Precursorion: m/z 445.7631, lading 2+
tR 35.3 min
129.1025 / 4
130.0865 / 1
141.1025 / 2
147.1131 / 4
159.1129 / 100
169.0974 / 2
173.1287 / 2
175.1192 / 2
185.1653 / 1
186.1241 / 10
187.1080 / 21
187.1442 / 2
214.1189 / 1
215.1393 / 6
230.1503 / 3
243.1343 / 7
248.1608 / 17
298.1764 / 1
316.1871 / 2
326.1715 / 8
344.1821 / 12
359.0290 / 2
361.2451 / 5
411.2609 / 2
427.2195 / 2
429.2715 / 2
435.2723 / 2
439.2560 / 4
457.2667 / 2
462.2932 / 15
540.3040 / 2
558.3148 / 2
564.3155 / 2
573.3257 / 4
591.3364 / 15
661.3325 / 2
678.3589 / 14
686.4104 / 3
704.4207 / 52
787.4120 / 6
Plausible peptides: {"SVLETITK": "99%"}
Mods: none
Molecular formula: C39H71N9O14
Mass error: -0.4 ppm
Explained intensity: 83%
Bonds covered: 6 of 7
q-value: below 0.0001
Protein's organism: Sulfurospirillum multivorans
Assigned peaks: 129.1025 [y1-18], 130.0865 [y1-17], 147.1131 [y1], 159.1129 [a2], 169.0974 [b2-18], 187.1080 [b2], 187.1442 [int TI-28], 215.1393 [int TI], 230.1503 [y2-18], 243.1343 [int LE], 248.1608 [y2], 298.1764 [int TIT-18], 316.1871 [int TIT], 326.1715 [int LET-18], 344.1821 [int LET], 361.2451 [y3], 457.2667 [int LETI], 462.2932 [y4], 573.3257 [y5-18], 591.3364 [y5], 686.4104 [y6-18], 704.4207 [y6]

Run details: Organisms in this study: Sulfurospirillum multivorans and Sulfurospirillum cavolei NBRC 109482. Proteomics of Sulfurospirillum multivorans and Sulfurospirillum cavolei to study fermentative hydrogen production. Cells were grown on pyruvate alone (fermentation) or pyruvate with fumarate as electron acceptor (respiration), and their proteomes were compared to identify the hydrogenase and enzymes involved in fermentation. The sample: material: cells; extract: crude extract, short SDS gel cleanup. The digesting enzyme was trypsin. MS2 spectra: HCD, acquired on Orbitrap Fusion.